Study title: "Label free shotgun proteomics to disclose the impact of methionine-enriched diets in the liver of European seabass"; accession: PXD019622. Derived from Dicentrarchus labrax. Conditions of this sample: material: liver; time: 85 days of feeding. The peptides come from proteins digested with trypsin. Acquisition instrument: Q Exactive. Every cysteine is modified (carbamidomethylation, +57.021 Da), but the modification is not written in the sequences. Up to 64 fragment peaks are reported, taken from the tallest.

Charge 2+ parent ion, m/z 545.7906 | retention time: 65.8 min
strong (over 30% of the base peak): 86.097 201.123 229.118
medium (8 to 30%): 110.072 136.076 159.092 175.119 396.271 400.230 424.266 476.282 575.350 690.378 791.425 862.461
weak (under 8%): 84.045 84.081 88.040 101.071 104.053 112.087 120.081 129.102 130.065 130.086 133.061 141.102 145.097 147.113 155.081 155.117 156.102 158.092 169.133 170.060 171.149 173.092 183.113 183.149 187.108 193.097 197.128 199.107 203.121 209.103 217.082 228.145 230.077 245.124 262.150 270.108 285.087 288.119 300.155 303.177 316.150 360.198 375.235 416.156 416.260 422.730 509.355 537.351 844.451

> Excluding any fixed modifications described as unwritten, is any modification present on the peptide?
No.

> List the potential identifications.
DIATDVTLSR (confidence 99%)

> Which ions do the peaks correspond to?
imm. L/I: 86.097
a1: 88.040
imm. R-NH3: 112.087
int. AT-CO: 145.097
int. AT-H2O: 155.081
y1-NH3: 158.092
int. AT: 173.092
y1: 175.119
a2: 201.123
int. TD: 217.082
b2: 229.118
y2-NH3: 245.124
y2: 262.150
int. ATD-H2O: 270.108
int. ATD: 288.119
b3: 300.155
int. TDV: 316.150
y3: 375.235
y8-H2O++: 422.730
y4: 476.282
y5: 575.350
y6: 690.378
y7: 791.425
y8-H2O: 844.451
y8: 862.461

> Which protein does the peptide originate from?
Apolipoprotein Ba (apoba, A0A8C4DSJ0), residues 184 to 193.

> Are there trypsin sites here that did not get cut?
No missed cleavages.

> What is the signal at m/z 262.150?
m/z 262.150 represents y2, namely the last 2 residues (SR), charge 1+.

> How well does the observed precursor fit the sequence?
Expected m/z 545.7906; deviation 0.0 ppm.